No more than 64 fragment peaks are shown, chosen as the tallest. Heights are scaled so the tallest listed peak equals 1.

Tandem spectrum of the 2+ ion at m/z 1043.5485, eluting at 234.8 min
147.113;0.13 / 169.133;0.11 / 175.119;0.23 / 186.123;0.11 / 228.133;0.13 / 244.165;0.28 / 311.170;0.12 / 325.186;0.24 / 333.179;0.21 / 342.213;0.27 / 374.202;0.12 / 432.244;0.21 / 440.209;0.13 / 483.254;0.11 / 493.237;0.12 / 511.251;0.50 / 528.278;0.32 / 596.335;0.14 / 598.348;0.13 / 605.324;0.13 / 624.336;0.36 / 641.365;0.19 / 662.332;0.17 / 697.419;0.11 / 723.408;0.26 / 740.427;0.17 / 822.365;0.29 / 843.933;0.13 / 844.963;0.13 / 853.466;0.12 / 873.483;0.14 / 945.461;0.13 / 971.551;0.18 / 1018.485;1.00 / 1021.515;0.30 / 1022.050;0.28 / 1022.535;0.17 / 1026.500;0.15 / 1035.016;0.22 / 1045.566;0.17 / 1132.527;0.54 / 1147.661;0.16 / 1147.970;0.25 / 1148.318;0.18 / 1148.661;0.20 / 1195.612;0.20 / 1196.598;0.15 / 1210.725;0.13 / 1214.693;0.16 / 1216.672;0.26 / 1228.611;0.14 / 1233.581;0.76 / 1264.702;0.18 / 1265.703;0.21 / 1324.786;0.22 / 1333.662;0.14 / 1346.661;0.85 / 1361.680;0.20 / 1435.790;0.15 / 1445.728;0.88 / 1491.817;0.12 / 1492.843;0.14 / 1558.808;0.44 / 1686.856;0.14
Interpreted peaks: 147.113: y1+; 333.179: y3+; 432.244: y4+; 662.332: y6+; 822.365: y7+; 1018.485: y9+; 1132.527: y10+; 1233.581: y11+; 1346.661: y12+; 1445.728: y13+; 1558.808: y14+; 528.278: b5+; 641.365: b6+; 740.427: b7+; 511.251: b5-NH3+; 624.336: b6-NH3+; 723.408: b7-NH3+; 186.123: int(GK); 311.170: int(NPV)
First choice: [Carbamyl]-ADLGKIVLTNPVC[Carbamidomethyl]TEVGEK, probability 0.80; or ADLGK[Carbamyl]IVLTNPVC[Carbamidomethyl]TEVGEK, probability 0.20

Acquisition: Species: Homo sapiens. The sample: strain: LoVo. Proteolysis was carried out with trypsin. Fragment ions were generated by HCD.